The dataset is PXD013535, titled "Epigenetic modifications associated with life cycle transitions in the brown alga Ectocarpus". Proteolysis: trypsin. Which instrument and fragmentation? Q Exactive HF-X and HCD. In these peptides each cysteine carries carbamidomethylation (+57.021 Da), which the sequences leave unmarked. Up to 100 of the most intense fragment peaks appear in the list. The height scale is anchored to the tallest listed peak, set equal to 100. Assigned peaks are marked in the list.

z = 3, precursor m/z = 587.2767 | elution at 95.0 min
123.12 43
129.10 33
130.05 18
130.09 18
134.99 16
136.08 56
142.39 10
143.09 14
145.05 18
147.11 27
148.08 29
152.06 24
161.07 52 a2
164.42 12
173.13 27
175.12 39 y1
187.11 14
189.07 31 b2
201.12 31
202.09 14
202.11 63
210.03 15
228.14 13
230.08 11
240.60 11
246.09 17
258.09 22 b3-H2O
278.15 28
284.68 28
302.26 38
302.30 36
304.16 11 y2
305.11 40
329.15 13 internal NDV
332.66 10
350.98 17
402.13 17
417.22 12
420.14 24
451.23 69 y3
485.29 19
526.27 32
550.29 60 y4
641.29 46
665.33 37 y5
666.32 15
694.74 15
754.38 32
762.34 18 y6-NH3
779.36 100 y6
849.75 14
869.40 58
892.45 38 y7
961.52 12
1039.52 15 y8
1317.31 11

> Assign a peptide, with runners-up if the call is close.
GMSIMNSFINDVFER
Reliability: high

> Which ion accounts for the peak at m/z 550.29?
The annotation at m/z 550.29 is y4, which stands for the last 4 residues (VFER), charge 1+.

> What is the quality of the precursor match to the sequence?
Calculated m/z 587.2763 implies an error of +0.8 ppm.

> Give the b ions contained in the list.
b2.